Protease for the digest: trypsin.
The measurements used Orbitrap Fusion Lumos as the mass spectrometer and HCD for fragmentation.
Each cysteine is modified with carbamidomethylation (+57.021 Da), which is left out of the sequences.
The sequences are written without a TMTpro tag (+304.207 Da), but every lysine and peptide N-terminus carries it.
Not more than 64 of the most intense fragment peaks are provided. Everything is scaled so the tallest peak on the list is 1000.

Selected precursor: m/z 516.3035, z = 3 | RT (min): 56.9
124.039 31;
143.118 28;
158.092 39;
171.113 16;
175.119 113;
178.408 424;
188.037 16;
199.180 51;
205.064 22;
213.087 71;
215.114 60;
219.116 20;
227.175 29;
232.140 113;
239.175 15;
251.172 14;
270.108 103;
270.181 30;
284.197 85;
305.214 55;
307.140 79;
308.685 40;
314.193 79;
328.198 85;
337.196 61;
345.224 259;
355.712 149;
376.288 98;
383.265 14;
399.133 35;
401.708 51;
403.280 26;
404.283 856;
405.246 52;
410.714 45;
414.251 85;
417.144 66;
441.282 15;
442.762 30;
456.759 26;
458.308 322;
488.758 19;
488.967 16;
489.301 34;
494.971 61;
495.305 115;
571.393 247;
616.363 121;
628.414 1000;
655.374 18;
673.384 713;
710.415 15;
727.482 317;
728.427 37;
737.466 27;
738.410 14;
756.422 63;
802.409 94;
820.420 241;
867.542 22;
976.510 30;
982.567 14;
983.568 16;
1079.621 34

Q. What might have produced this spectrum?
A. VPDGM(+15.99)VGLIIGR (very high, 99%)

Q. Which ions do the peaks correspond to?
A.
628.414 y6
404.283 b1
673.384 b4
458.308 y4
727.482 y7
345.224 y3
571.393 y5
820.420 b5
616.363 b3
232.140 y2
175.119 y1
270.108 PDG internal
376.288 a1
802.409 b5-H2O
284.197 GLI internal
328.198 y3-NH3
213.087 PD internal
417.144 PDGM(+15.99) internal
756.422 b5-CH4SO
494.971 parent-CH4SO^3
215.114 y2-NH3
305.214 intact tag
199.180 LI-CO internal
158.092 y1-NH3
1079.621 y11-CH4SO
976.510 b7
270.181 VGL internal
227.175 LI internal
143.118 GL-CO internal
867.542 y9-CH4SO
205.064 GM(+15.99) internal
655.374 b4-H2O
171.113 GL internal
983.568 y10-CH4SO+i
441.282 y4-NH3
982.567 y10-CH4SO
383.265 VGLI internal

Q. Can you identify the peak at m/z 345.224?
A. Identity of m/z 345.224: y3 - the last 3 residues (IGR), charge 1+.

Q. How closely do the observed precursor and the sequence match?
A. theoretical_mz=516.3031; error=+0.9 ppm.